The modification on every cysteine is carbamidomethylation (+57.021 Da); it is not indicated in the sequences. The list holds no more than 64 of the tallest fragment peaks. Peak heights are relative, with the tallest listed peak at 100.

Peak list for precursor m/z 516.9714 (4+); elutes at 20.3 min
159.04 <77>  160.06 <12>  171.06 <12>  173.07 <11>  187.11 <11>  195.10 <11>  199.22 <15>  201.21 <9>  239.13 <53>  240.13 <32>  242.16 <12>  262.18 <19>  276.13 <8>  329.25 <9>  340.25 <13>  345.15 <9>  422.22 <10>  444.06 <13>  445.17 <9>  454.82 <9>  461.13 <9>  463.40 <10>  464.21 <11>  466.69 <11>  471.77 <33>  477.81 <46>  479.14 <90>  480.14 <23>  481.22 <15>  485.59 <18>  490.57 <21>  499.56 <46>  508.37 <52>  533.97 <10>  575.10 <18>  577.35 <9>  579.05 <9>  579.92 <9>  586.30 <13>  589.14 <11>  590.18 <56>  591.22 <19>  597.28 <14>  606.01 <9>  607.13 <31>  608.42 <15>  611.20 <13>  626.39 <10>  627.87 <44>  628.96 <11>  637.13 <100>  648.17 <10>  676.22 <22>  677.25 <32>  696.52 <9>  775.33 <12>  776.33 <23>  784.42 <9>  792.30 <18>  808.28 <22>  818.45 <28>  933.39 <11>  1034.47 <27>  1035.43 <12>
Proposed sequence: THTGERPFACDWQGCDK
Match probability: 99%
Mods: only the fixed ones
Precursor mass error: -0.6 ppm
Matched intensity: 43%
Protein match: Krueppel-like factor 16 (KLF16, Q9BXK1)
Species: Homo sapiens
Observed mass: 2063.856 Da
Assigned peaks:
637.13	b11^2+
479.14	y4
159.04	Imm-W
239.13	b2
499.56	b9^2+
627.87	b11-H2O^2+
607.13	y5
776.33	y6-NH3
480.14	y4 isotope
262.18	y2
199.22	b4^2+
340.25	b3
775.33	y6-H2O
464.21	b8^2+
589.14	y5-H2O
422.22	y3
454.82	y7^2+ or b8-H2O^2+
461.13	y4-H2O

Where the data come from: Species in the dataset: Homo sapiens and Human coronavirus OC43. Sample conditions: strain: HEK293; material: cells. The digestion used trypsin. MS/MS on Orbitrap Fusion Lumos, fragmentation by HCD. Fragments were measured at unit resolution, so match them within 0.5 m/z.